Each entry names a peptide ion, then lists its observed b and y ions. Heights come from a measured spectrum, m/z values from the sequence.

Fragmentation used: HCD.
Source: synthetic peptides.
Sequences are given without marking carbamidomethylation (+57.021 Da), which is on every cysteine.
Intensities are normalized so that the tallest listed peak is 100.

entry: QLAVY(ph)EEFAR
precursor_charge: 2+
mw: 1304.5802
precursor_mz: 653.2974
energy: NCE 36
(175.119,28) y1+; (242.150,15) b2+; (246.156,13) y2+; (313.187,14) b3+; (393.224,24) y3+;
(497.208,16) y7++; (522.267,23) y4+; (532.726,2) y8++; (651.310,34) y5+; (894.339,100) y6+;
(993.408,53) y7+; (1064.445,84) y8+; (1177.529,5) y9+

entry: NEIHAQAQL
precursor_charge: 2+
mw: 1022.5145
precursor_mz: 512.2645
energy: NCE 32
(132.102,53) y1+; (244.093,35) b2+; (260.160,11) y2+; (331.198,3) y3+; (347.169,21) b6++;
(357.177,11) b3+; (382.688,18) b7++; (494.236,40) b4+; (565.273,47) b5+; (667.352,9) y6+;
(693.331,92) b6+; (764.369,100) b7+; (780.436,7) y7+; (892.427,31) b8+

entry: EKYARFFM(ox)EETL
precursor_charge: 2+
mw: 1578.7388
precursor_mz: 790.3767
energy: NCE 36
(132.102,54) y1+; (233.150,100) y2+; (258.145,18) b2+; (421.208,38) b3+; (492.245,5) b4+;
(545.263,12) b8++; (609.784,12) b9++; (648.346,37) b5+; (674.306,5) b10++; (795.415,20) b6+;
(942.483,37) b7+; (1088.508,8) y8+; (1089.519,20) b8+; (1159.545,11) y9+; (1218.561,20) b9+;
(1322.609,18) y10+; (1347.604,14) b10+

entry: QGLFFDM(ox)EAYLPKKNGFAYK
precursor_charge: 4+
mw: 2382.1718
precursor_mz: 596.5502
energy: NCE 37
(147.113,36) y1+; (186.087,16) b2+; (299.171,38) b3+; (310.176,28) y2+; (351.534,2) y9+++;
(381.213,13) y3+; (414.224,6) y7++; (446.240,13) b4+; (478.272,10) y8++; (510.277,3) y13+++;
(526.798,100) y9++; (528.282,5) y4+; (583.340,20) y10++; (585.303,14) y5+; (593.308,6) b5+;
(664.872,16) y11++; (699.346,31) y6+; (700.390,21) y12++; (708.335,15) b6+; (746.363,2) b19+++;
(764.912,16) y13++; (827.441,37) y7+; (838.429,4) y14++; (895.943,3) y15++; (955.536,13) y8+;
(969.477,2) y16++; (984.413,2) b8+; (1052.589,67) y9+; (1165.673,8) y10+; (1328.736,5) y11+;
(1399.773,2) y12+

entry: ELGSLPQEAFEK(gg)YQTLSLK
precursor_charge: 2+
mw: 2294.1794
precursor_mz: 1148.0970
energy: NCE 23
(347.229,14) y3+; (387.187,7) b4+; (460.313,3) y4+; (500.271,14) b5+; (561.361,6) y5+;
(597.324,1) b6+; (689.419,6) y6+; (725.383,3) b7+; (852.483,9) y7+; (854.425,6) b8+;
(898.465,100) y14++; (925.463,5) b9+; (955.007,15) y15++; (998.523,5) y16++; (1018.502,3) b17++;
(1027.034,17) y17++; (1072.531,3) b10+; (1083.576,3) y18++; (1094.620,6) y8+; (1201.573,4) b11+;
(1223.663,9) y9+; (1370.731,9) y10+; (1441.769,10) y11+; (1443.711,3) b12+; (1570.811,4) y12+;
(1795.922,20) y14+

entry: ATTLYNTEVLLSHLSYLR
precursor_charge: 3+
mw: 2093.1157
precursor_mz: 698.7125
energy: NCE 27
(173.092,11) b2+; (175.119,2) y1+; (274.140,7) b3+; (288.203,2) y2+; (387.224,5) b4+;
(394.724,2) y6++; (438.240,3) y7++; (451.266,2) y3+; (494.782,3) y8++; (538.298,6) y4+;
(550.287,1) b5+; (551.324,3) y9++; (600.859,4) y10++; (651.382,5) y5+; (665.380,6) y11++;
(715.904,16) y12++; (772.925,41) y13++; (788.441,8) y6+; (854.457,100) y14++; (875.473,15) y7+;
(910.999,26) y15++; (961.523,31) y16++; (988.557,10) y8+; (1101.641,10) y9+; (1200.710,5) y10+;
(1329.753,2) y11+; (1430.800,1) y12+

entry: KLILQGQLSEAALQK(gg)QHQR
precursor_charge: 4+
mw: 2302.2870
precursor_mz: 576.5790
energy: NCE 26
(175.119,3) y1+; (242.186,2) b2+; (298.710,3) b5++; (303.178,4) y2+; (327.221,2) b6++;
(355.270,10) b3+; (391.250,9) b7++; (398.555,1) y9+++; (405.720,1) y5++; (440.236,4) y3+;
(447.792,4) b8++; (468.354,12) b4+; (469.749,4) y6++; (470.580,6) y11+++; (491.308,4) b9++;
(508.274,4) y12+++; (526.291,15) y7++; (555.830,2) b10++; (561.810,27) y8++; (568.295,5) y4+;
(569.968,2) y14+++; (591.348,2) b11++; (596.413,11) b5+; (597.329,54) y9++; (612.654,1) y15+++;
(650.349,3) y16+++; (661.850,43) y10++; (705.366,100) y11++; (761.908,41) y12++; (781.493,34) b7+;
(810.433,4) y5+; (825.937,2) y13++; (854.448,12) y14++; (894.577,9) b8+; (938.492,4) y6+;
(981.609,2) b9+; (1051.576,2) y7+

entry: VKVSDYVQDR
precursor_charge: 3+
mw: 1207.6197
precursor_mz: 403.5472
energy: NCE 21
(175.119,5) y1+; (209.606,4) y3++; (228.171,2) b2+; (259.140,7) y4++; (265.153,1) b5++;
(290.146,9) y2+; (340.672,2) y5++; (346.684,4) b6++; (396.219,2) b7++; (418.204,100) y3+;
(517.273,19) y4+; (529.298,8) b5+; (555.283,5) y9++; (680.336,2) y5+; (692.361,42) b6+;
(791.430,3) b7+